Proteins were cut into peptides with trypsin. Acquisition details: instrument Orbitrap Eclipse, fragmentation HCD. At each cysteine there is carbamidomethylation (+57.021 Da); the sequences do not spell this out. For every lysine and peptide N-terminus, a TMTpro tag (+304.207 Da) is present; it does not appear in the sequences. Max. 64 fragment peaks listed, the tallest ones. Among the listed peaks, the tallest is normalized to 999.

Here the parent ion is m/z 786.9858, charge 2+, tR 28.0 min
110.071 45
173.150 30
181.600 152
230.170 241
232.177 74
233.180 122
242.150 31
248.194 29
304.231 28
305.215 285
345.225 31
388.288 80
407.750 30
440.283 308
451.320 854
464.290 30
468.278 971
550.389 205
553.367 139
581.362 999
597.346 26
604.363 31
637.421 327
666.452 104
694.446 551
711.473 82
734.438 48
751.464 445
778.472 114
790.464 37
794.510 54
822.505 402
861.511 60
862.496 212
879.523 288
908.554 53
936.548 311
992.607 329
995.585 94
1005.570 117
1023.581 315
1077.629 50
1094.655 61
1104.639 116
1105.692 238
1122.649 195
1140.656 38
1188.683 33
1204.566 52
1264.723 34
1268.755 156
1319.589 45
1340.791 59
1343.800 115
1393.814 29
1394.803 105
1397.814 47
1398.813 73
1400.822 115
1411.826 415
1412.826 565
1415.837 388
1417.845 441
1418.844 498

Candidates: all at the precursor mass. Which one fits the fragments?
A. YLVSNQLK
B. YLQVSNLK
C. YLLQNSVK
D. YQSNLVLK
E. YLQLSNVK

Select C (YLLQNSVK).

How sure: very strong
Fragment assignments: 451.320 y1; 550.389 y2; 637.421 y3; 751.464 y4; 879.523 y5; 992.607 y6; 1105.692 y7; 468.278 b1; 581.362 b2; 694.446 b3; 822.505 b4; 936.548 b5; 1023.581 b6; 1122.649 b7; 734.438 y4-NH3; 861.511 y5-H2O; 862.496 y5-NH3; 1005.570 b6-H2O; 1104.639 b7-H2O; 440.283 a1; 553.367 a2; 666.452 a3; 794.510 a4; 908.554 a5; 995.585 a6; 1094.655 a7; 778.472 precursor-NH3^2; 242.150 internal LQ; 305.215 cleaved tag